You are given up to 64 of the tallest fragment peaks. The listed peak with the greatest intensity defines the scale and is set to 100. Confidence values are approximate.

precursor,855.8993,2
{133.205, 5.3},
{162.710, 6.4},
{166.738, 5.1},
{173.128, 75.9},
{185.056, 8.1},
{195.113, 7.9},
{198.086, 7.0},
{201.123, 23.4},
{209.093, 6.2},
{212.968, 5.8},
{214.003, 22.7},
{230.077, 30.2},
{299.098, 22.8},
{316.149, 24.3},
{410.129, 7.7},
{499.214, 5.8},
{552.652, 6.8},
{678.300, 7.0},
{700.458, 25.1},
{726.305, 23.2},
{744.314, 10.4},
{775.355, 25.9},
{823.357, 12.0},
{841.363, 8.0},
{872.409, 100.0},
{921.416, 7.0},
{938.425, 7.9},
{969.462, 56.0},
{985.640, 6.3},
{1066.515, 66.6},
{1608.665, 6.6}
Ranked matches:
* SIDNSQPPPPSNTNDK	strong, 90%
Mods: none
Chemical formula: C70H111N21O29
Bond coverage: 7 of 15
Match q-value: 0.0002
Protein match: Mitochondrial inner membrane i-AAA protease supercomplex subunit YME1 (YME1, P32795)
Location: 76-91
Neutral mass: 1709.784 Da
Specificity: one end was not made by the enzyme
Assignments:
{133.205, 5.3} ?,
{162.710, 6.4} ?,
{166.738, 5.1} ?,
{173.128, 75.9} a2,
{185.056, 8.1} ?,
{195.113, 7.9} PP internal,
{198.086, 7.0} ?,
{201.123, 23.4} b2,
{209.093, 6.2} ?,
{212.968, 5.8} ?,
{214.003, 22.7} ?,
{230.077, 30.2} DN internal,
{299.098, 22.8} ?,
{316.149, 24.3} b3,
{410.129, 7.7} ?,
{499.214, 5.8} b5-H2O,
{552.652, 6.8} ?,
{678.300, 7.0} y6,
{700.458, 25.1} ?,
{726.305, 23.2} ?,
{744.314, 10.4} ?,
{775.355, 25.9} y7,
{823.357, 12.0} ?,
{841.363, 8.0} ?,
{872.409, 100.0} y8,
{921.416, 7.0} ?,
{938.425, 7.9} ?,
{969.462, 56.0} y9,
{985.640, 6.3} ?,
{1066.515, 66.6} y10,
{1608.665, 6.6} ?

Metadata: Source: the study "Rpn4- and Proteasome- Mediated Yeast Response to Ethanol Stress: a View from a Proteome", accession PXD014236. Organism(s): Saccharomyces cerevisiae. Conditions of this sample: medium: YPD. enzyme=trypsin. The experiment used Q Exactive HF as its mass spectrometer.